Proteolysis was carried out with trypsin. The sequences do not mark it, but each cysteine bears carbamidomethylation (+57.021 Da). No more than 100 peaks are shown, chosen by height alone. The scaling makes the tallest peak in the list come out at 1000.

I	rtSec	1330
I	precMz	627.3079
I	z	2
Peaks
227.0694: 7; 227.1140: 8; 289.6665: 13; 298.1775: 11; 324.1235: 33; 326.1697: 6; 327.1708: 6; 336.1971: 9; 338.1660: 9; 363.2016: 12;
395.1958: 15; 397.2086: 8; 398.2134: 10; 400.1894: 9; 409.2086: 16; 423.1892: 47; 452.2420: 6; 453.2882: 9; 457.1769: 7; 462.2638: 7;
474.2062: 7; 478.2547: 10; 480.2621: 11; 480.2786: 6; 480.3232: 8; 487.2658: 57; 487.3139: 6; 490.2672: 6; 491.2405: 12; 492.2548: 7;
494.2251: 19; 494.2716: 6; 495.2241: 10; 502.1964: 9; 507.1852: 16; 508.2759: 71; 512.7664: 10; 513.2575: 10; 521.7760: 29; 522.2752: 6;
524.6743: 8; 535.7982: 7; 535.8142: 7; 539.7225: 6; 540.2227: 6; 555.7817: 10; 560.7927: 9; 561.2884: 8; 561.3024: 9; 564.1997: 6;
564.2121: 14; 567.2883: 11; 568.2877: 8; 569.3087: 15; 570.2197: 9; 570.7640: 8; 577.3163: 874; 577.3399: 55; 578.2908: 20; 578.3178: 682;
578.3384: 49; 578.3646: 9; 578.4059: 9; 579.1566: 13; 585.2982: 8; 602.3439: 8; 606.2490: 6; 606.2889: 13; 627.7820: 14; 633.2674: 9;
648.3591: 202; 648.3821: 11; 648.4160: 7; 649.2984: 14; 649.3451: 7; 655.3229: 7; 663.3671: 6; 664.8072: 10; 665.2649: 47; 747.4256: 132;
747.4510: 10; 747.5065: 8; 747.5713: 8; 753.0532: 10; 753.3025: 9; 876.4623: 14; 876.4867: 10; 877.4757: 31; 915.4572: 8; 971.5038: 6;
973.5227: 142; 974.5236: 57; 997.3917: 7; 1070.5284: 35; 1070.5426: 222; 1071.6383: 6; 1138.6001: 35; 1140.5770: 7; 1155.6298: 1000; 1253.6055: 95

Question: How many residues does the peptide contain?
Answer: It has 11 residues.

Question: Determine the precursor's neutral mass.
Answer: Neutral mass = 2 × (m/z − 1.00728) = 1252.601 Da.

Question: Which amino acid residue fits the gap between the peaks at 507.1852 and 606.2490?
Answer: Observed difference: 99.0638. Matching residue: valine (V). Residue mass: 99.0684.

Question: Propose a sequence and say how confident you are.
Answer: {"LS[Phospho]PEVAPPAHR": "high"}

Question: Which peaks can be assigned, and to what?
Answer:
int. PEV: 326.17
int. PEVA: 397.21
b4-H3PO4: 409.21
y9-H2O++: 478.25
y4: 480.26
y9++: 487.27
b4: 507.19
b5-H3PO4: 508.28
y10-H3PO4++: 521.78
y10-H3PO4++ isotope: 522.28
y10++: 570.76
y5: 577.32
y5 isotope: 578.32
b5: 606.25
y6: 648.36
y7: 747.43
y8: 876.46
y9: 973.52
y9 isotope: 974.52
prec: 1253.61

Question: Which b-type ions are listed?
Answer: b4 and b5.

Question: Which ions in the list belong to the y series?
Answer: y4, y5, y6, y7, y8, y9 and y10.

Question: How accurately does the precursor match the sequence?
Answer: m/z (calc) = 627.3055; error = +3.8 ppm.

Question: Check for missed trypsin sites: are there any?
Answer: Missed cleavages: none.